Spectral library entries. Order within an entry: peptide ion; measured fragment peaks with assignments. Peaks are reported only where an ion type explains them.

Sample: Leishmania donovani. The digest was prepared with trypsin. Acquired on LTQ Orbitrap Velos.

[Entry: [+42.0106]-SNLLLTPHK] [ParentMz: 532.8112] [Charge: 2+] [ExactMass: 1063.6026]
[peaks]
244.088  13.3 b2
329.190  28.9 a3
357.185  100.0 b3
381.232  36.1 y3
470.260  62.6 b4
583.335  12.5 b5
666.393  3.7 b6-H2O
684.402  18.1 b6
708.448  78.7 y6
821.523  9.4 y7
918.513  10.6 b8
Match probability: 99%